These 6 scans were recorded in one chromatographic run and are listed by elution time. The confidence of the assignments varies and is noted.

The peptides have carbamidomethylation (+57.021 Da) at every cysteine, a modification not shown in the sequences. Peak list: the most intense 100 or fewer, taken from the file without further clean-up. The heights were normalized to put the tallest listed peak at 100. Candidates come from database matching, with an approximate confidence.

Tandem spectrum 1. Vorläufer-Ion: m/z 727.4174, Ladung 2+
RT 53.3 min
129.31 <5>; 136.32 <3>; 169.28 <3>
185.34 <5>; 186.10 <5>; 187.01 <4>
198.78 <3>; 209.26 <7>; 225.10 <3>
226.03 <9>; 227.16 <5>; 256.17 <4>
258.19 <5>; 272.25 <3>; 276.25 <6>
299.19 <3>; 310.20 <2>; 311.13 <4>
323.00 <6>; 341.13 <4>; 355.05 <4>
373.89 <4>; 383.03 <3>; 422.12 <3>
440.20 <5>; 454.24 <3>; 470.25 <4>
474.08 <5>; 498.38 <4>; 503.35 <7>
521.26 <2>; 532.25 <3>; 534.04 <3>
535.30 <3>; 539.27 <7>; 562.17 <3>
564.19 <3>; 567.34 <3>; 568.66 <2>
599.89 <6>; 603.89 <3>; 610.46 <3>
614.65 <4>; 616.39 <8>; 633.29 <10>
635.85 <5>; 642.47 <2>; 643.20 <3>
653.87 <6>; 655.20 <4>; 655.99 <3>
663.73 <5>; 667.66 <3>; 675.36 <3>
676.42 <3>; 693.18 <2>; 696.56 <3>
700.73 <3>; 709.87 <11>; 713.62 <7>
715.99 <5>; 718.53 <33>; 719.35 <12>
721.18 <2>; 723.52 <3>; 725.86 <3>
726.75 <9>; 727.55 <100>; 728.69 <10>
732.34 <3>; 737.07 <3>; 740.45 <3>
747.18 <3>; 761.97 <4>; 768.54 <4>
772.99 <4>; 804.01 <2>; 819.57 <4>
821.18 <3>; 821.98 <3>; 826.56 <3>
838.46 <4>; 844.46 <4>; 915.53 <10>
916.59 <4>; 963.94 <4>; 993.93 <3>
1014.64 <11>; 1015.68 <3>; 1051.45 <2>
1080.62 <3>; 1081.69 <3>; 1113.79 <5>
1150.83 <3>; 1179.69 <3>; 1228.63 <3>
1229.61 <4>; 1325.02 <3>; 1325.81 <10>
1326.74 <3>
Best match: KPDVVAIDIAGVEK
Confidence in the match: very high, 99%
Formula: C65H112N16O21
Calculated mass: 1452.8188 Da
Bond coverage: 10 of 13
Protein's organism: Methylorubrum extorquens
Explained peaks: 276.25: y2, 503.35: y5, 616.39: y6, 844.46: y8, 915.53: y9, 1014.64: y10, 1113.79: y11, 1228.63: y12, 1325.81: y13, 226.03: b2, 341.13: b3, 440.20: b4, 539.27: b5, 610.46: b6, 723.52: b7, 838.46: b8, 258.19: y2-H2O, 209.26: b2-NH3, 521.26: b5-H2O, 1150.83: a12, 718.53: p-H2O 2+, 916.59: y9 iso1, 1015.68: y10 iso1, 1326.74: y13 iso1

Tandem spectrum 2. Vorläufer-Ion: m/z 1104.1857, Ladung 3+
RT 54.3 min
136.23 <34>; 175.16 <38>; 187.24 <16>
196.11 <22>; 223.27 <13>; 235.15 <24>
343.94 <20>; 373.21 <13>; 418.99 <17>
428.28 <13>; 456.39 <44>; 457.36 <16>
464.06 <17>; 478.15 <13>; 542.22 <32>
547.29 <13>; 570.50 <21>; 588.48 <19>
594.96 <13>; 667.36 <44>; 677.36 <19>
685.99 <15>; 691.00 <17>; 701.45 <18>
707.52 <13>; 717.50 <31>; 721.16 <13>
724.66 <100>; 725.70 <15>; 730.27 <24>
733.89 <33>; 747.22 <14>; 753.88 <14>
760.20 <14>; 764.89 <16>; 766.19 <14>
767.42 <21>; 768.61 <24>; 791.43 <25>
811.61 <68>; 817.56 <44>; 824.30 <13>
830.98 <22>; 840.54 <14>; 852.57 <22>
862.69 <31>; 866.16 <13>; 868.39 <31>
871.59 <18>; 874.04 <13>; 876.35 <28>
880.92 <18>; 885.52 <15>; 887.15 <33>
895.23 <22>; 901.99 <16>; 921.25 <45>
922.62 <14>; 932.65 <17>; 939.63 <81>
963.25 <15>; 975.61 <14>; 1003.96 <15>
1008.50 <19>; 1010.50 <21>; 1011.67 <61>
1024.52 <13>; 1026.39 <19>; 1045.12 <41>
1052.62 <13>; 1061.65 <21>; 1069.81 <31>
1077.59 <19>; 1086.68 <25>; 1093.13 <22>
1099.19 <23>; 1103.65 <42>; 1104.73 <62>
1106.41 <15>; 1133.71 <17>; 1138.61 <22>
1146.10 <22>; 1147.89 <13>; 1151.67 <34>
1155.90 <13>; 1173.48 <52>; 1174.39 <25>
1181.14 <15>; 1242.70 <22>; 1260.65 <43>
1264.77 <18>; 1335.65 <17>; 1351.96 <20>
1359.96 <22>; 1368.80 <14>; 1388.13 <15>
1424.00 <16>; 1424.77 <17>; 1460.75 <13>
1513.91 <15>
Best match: VYGQQQVM[+15.9949]AHQM[+15.9949]SISMAQSYAQSGPNPALR
Confidence in the match: moderate, 65%
Lower-ranked matches: VYGQQQVM[+15.9949]AHQMSISM[+15.9949]AQSYAQSGPNPALR, very low, 20%
Protein's organism: Methylorubrum extorquens
Explained peaks for the leading candidate: 175.16: y1, 456.39: y4, 570.50: y5, 667.36: y6, 724.66: y7, 811.61: y8, 1010.50: y10, 1173.48: y11, 1260.65: y12, 1181.14: y22 2+, 717.50: b12 2+, 817.56: b14 2+, 1026.39: b18 2+, 1069.81: b19 2+, 1242.70: y12-H2O, 235.15: a2, 939.63: y9 or y18 2+, 136.23: immonium Y, 457.36: y4 iso1, 725.70: y7 iso1, 1174.39: y11 iso1

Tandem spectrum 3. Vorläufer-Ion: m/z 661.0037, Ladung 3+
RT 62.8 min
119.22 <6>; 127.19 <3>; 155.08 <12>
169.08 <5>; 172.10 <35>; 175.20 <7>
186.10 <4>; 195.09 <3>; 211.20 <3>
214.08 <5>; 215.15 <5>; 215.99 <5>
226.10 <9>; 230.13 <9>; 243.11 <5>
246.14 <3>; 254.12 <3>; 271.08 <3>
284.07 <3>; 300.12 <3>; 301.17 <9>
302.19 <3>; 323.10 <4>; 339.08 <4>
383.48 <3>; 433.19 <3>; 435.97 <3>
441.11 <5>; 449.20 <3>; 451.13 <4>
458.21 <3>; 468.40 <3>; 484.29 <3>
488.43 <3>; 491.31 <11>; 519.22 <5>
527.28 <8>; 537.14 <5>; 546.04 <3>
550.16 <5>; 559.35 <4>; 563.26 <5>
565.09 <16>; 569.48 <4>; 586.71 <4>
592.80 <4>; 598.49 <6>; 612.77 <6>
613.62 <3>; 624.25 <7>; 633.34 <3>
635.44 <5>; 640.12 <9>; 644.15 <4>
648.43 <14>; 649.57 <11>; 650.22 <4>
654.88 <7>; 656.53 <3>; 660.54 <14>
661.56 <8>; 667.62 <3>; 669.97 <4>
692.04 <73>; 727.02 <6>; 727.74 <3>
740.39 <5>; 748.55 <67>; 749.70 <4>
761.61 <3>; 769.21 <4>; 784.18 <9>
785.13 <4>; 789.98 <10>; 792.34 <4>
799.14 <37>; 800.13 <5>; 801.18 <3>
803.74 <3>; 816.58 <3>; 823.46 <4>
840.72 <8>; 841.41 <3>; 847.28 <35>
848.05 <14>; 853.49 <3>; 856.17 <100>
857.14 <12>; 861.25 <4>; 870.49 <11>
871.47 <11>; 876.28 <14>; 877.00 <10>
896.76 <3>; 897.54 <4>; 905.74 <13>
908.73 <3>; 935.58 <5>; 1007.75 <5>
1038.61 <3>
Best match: GNVNTLSAVATLAYDCRR
Confidence in the match: very high, 99%
Formula: C82H137N27O28S
Calculated mass: 1979.9847 Da
Bond coverage: 8 of 17
Explained peaks: 175.20: y1, 491.31: y3, 648.43: y11 2+, 692.04: y12 2+, 748.55: y13 2+, 799.14: y14 2+, 856.17: y15 2+, 905.74: y16 2+, 172.10: b2, 271.08: b3, 789.98: y14-H2O 2+, 155.08: b2-NH3

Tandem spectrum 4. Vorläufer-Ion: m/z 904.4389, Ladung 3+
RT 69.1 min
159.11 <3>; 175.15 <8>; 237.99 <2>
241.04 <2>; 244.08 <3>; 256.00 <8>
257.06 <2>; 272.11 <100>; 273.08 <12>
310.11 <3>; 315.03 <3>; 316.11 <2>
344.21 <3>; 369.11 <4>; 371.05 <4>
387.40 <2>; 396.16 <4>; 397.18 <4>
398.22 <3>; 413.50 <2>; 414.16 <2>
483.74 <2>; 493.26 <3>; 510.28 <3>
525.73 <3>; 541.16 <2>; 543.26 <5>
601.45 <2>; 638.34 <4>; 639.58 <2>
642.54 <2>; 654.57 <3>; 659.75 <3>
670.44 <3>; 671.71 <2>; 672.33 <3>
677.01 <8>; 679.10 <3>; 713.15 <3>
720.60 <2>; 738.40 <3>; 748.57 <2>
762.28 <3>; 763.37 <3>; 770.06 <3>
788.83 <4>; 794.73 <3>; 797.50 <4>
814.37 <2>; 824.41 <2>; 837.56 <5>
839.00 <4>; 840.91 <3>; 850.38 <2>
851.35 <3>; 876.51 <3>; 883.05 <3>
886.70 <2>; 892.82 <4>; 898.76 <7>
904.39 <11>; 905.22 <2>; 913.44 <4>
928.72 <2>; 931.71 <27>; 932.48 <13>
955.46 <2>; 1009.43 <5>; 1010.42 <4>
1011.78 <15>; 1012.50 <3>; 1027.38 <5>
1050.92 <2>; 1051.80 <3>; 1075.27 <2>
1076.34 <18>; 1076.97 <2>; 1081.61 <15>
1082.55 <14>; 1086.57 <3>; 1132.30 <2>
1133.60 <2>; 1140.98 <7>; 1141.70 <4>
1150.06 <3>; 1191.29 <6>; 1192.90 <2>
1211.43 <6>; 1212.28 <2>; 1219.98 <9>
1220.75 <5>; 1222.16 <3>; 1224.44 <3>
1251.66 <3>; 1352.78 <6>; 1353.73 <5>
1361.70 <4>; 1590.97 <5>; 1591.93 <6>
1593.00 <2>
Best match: SSVGTEECPIEGIPFVGKGEGPPDPR
Confidence in the match: very high, 99%
Formula: C117H183N31O41S
Calculated mass: 2710.2908 Da
Bond coverage: 11 of 25
Explained peaks: 272.11: y2, 638.34: y6, 824.41: y8, 1009.43: y10, 1352.78: y13, 677.01: y13 2+, 883.05: y17 2+, 931.71: y18 2+, 1011.78: y19 2+, 1076.34: y20 2+, 1191.29: y22 2+, 1219.98: y23 2+, 850.38: b8, 543.26: b6-H2O, 175.15: y1 or b2, 1010.42: y10 iso1, 1353.73: y13 iso1

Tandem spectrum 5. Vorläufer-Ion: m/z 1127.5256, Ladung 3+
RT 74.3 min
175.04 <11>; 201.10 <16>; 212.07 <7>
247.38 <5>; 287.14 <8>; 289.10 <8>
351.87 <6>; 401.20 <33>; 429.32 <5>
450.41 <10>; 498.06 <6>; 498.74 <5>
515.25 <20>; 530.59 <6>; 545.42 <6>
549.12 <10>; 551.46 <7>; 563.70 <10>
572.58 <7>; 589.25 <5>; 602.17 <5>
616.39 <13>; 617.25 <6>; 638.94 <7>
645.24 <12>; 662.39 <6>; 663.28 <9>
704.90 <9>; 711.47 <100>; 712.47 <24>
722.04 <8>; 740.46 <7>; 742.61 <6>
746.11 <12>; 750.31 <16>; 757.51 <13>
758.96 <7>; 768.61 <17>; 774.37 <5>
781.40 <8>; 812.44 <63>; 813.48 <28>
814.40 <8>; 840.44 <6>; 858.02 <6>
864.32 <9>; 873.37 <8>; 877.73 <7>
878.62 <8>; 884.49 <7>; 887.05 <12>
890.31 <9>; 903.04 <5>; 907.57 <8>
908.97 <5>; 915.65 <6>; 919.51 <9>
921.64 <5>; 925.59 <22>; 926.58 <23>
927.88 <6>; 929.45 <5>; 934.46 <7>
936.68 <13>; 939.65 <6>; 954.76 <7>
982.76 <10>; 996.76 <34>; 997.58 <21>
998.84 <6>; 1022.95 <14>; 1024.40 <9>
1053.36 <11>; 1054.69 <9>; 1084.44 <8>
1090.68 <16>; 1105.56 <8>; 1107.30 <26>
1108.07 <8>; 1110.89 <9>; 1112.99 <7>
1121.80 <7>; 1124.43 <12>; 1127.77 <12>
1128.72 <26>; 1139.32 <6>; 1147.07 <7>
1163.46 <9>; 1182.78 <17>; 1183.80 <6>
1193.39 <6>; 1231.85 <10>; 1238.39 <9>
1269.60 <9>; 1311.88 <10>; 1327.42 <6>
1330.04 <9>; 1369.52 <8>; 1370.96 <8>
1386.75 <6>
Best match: LSSQFVFNNPNQTSACGCGESVAITPVNPER
Confidence in the match: very high, 99%
Formula: C142H222N42O50S2
Calculated mass: 3379.5561 Da
Bond coverage: 14 of 30
Explained peaks: 175.04: y1, 401.20: y3, 515.25: y4, 711.47: y6, 812.44: y7, 925.59: y8, 996.76: y9, 1182.78: y11, 1311.88: y12, 873.37: y16 2+, 908.97: y17 2+, 1124.43: y21 2+, 201.10: b2, 662.39: b6, 287.14: y2-NH3, 907.57: y8-H2O, 712.47: y6 iso1, 813.48: y7 iso1, 997.58: y9 iso1, 1183.80: y11 iso1

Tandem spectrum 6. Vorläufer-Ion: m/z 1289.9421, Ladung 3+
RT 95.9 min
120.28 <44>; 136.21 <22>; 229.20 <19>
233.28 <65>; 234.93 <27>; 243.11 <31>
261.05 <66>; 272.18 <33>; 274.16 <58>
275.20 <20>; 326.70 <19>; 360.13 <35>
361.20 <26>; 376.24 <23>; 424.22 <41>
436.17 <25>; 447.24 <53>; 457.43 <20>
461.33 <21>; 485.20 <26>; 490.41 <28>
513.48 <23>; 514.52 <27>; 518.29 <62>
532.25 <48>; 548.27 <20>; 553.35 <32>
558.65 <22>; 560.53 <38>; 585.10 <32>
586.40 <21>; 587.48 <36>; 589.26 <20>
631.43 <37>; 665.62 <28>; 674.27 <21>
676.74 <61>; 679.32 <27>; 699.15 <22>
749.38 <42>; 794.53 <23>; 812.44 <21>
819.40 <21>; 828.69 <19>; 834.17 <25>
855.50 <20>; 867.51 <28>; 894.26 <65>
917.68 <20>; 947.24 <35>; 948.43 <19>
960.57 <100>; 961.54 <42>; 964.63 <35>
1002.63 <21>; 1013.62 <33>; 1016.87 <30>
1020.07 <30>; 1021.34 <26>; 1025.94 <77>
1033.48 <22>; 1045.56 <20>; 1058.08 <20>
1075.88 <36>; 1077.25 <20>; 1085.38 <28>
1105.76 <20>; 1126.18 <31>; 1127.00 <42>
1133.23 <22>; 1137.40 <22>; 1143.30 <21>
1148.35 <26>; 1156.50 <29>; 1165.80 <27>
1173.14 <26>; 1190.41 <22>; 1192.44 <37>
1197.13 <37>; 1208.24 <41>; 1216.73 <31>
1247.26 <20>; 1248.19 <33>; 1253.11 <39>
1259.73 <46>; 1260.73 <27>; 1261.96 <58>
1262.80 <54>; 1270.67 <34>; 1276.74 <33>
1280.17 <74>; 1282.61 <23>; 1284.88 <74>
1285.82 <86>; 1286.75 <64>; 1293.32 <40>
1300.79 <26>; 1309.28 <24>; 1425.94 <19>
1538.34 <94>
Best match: LFVEAAYPEDEIVEITEPGEWVSDSDTGTKNGDVR
Confidence in the match: high, 90%
Formula: C169H255N41O63
Calculated mass: 3866.8010 Da
Bond coverage: 8 of 34
Protein's organism: Methylorubrum extorquens
Explained peaks: 274.16: y2, 947.24: y9, 960.57: y18 2+, 1075.88: y20 2+, 261.05: b2, 360.13: b3, 631.43: b6, 794.53: b7, 1045.56: y10-NH3, 233.28: a2, 560.53: y5 or b5, 120.28: immonium F, 136.21: immonium Y, 948.43: y9 iso1

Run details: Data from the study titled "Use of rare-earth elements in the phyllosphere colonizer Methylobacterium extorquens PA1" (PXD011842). Species: Methylorubrum extorquens PA1. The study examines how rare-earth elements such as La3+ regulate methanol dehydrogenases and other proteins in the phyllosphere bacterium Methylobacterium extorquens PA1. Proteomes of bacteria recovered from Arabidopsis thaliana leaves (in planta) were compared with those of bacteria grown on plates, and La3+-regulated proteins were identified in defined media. Conditions of this sample: strain: PA1; material: bacterial cells; setting: in planta (Arabidopsis thaliana phyllosphere). Protein cleavage by trypsin. Spectra were acquired by HCD fragmentation; the instrument was Orbitrap Fusion. Low-resolution MS/MS; allow 0.5 m/z on fragment masses.